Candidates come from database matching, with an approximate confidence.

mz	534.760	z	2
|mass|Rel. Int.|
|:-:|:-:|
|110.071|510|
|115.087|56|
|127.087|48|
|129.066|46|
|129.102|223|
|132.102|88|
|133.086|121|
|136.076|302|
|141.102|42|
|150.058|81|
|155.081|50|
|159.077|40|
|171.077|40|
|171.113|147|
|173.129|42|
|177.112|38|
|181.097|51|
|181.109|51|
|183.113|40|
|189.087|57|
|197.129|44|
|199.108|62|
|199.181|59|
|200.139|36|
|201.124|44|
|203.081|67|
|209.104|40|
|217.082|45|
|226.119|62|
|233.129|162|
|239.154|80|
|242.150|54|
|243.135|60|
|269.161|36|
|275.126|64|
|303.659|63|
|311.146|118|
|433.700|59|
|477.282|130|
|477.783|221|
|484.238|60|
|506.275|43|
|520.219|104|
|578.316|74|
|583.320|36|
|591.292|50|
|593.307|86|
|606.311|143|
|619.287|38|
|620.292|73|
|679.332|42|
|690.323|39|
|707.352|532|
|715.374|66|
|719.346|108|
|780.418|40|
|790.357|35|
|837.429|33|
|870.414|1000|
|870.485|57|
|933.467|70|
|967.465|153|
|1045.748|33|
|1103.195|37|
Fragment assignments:
m/z 150.058: y1
m/z 506.275: y4
m/z 593.307: y5
m/z 707.352: y6
m/z 870.414: y7
m/z 967.465: y8
m/z 484.238: y8++
m/z 199.108: b2
m/z 719.346: b6
m/z 690.323: y6-NH3
m/z 181.097: b2-H2O
m/z 171.113: a2
m/z 173.129: internal TV-CO
m/z 183.113: internal TV-H2O
m/z 201.124: internal TV
m/z 136.076: imm(Y)
Top candidate: TPYNSRTVM, confident
Elemental formula: C45H73N13O15S | From protein: Sodium- and chloride-dependent taurine transporter (SLC6A6, P31641) | Measured neutral mass: 1067.505 Da | Order not shown by the fragments: T7-V8

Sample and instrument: The sample was sourced from Homo sapiens. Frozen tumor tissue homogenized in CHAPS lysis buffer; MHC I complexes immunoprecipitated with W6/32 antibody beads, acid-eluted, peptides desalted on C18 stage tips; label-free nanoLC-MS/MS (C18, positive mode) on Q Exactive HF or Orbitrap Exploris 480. Sample details: material: lung tumor tissue; clinical group: non-small cell lung carcinoma; extract: MHC class I immunoprecipitation (W6/32), eluted peptides. No protease was used to prepare these peptides.